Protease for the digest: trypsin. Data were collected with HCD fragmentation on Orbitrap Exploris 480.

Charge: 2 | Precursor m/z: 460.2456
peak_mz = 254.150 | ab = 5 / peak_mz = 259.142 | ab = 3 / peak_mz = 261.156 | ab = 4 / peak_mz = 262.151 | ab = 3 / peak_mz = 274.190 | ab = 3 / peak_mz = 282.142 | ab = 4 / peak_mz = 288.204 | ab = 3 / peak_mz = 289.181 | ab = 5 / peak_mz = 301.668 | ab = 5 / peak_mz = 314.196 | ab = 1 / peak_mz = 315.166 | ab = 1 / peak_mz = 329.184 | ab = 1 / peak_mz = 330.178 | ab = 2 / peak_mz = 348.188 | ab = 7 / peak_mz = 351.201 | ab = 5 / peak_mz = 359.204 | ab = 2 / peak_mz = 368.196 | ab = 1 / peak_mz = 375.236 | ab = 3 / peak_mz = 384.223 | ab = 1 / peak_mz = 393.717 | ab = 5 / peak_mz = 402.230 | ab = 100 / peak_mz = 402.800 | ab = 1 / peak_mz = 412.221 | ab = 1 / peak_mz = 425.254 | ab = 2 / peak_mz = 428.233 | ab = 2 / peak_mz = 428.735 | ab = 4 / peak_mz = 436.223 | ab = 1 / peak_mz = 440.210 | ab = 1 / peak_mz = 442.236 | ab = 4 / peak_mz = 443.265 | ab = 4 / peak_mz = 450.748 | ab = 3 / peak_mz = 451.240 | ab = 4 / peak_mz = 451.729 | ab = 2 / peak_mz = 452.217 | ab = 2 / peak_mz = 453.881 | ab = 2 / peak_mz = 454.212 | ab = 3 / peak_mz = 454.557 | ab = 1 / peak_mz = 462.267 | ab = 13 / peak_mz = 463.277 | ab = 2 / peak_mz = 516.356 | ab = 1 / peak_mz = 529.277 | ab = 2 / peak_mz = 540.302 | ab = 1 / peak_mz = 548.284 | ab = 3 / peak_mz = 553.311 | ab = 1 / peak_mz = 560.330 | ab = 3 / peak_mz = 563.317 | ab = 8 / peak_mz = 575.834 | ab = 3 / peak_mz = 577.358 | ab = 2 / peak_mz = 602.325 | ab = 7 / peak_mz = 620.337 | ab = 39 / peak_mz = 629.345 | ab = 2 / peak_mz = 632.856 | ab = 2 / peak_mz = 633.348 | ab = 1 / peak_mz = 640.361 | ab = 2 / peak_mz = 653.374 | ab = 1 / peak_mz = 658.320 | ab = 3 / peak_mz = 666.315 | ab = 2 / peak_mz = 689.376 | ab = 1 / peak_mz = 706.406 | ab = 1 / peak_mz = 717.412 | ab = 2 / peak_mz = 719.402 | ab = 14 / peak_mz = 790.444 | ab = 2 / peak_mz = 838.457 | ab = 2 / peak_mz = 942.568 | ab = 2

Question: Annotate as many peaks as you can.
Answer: y2 at 262.151 | y3 at 375.236 | y4 at 462.267 | y5 at 563.317 | y6 at 620.337 | y7 at 719.402 | y8 at 790.444 | y6-H2O at 602.325 | y6-H2O 2+ at 301.668 | y7-H2O 2+ at 351.201 | b3-H2O at 282.142 | b5-H2O at 440.210 | precursor-H2O 2+ at 451.240 | precursor-NH3 2+ at 451.729 | int(AVGT) at 329.184

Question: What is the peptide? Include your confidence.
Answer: EAVGTSLSR, 99%